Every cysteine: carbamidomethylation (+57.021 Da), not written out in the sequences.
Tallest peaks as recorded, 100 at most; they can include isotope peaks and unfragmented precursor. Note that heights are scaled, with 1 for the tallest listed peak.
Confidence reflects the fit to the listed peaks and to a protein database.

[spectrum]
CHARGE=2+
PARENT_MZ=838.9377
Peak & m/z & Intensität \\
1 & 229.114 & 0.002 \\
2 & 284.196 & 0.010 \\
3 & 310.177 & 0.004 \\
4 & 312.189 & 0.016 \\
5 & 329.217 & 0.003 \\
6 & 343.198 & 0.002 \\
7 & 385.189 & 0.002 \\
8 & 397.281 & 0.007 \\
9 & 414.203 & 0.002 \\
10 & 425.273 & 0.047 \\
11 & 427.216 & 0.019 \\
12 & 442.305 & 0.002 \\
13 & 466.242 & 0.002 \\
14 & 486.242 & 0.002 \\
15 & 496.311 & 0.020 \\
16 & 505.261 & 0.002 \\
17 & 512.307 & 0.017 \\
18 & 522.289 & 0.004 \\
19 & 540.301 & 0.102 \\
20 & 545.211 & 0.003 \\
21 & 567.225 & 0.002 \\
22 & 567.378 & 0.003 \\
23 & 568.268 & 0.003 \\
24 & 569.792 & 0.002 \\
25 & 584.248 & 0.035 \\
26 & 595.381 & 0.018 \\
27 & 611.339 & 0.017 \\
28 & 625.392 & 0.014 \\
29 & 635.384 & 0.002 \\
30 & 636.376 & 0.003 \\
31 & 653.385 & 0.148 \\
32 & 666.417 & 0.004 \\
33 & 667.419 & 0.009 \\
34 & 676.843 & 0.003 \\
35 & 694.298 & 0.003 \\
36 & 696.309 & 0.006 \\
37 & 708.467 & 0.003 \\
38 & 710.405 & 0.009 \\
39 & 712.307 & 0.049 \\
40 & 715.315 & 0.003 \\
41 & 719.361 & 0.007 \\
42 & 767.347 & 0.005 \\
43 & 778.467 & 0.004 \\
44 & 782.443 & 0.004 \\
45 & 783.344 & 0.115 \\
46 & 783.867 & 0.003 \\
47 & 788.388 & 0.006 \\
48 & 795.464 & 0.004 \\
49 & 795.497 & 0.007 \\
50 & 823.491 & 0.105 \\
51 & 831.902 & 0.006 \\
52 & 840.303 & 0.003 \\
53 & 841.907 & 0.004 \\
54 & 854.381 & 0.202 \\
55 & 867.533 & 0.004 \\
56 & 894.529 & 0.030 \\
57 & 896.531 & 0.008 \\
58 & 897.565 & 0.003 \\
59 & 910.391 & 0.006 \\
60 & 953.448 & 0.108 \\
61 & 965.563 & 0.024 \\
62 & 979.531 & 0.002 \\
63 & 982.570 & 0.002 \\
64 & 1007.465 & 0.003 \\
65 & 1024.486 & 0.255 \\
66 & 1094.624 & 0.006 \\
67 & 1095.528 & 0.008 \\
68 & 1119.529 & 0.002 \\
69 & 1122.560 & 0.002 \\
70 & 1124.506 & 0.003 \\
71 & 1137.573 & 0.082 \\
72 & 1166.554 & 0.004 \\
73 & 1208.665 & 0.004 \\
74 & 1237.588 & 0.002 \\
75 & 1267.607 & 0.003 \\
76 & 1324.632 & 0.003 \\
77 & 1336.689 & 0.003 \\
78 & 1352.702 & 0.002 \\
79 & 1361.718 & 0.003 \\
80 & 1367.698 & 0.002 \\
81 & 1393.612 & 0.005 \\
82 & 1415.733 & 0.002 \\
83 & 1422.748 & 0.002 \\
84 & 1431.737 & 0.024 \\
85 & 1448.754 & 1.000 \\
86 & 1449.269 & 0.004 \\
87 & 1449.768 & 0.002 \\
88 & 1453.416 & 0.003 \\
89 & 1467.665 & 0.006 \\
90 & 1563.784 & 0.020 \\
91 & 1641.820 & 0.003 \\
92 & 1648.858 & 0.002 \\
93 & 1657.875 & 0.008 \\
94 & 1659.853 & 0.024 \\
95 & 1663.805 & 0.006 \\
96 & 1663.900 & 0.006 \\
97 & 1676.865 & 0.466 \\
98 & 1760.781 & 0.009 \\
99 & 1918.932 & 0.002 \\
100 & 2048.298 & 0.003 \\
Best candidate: LDPK(hib)IAVAAQNCYK
Confidence in the match: highly likely, 90%
Formula: C74H121N19O23S; Bond coverage: 10 of 13; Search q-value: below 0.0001; Protein: Triosephosphate isomerase (Tpi1, P17751); Taxon: Mus musculus
Matched peaks: 284.196 = internal-IAV, 310.177 = y2, 312.189 = internal-PK(hib), 425.273 = internal-PK(hib)I, 427.216 = internal-DPK(hib), 496.311 = internal-PK(hib)IA, 512.307 = a4, 522.289 = b4-H2O, 540.301 = b4, 567.225 = y4-NH3, 584.248 = y4, 595.381 = internal-PK(hib)IAV, 625.392 = a5, 653.385 = b5, 666.417 = internal-PK(hib)IAVA, 712.307 = y5, 783.344 = y6, 795.497 = a7, 823.491 = b7, 854.381 = y7, 894.529 = b8, 953.448 = y8, 965.563 = b9, 1007.465 = y9-NH3, 1024.486 = y9, 1137.573 = y10, 1367.698 = b12, 1431.737 = y12-NH3, 1448.754 = y12, 1449.768 = y12 isotope, 1563.784 = y13, 1676.865 = precursor

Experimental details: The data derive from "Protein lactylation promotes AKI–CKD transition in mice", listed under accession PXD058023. Taxon: Mus musculus. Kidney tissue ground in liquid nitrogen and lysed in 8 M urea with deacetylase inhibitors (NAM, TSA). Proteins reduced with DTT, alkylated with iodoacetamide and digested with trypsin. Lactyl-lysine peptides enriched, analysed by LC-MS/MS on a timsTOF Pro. Protease: trypsin. Acquisition was done on timsTOF Pro. The peak lists were processed by MaxQuant, which moves fragments of known charge to their 1+ m/z.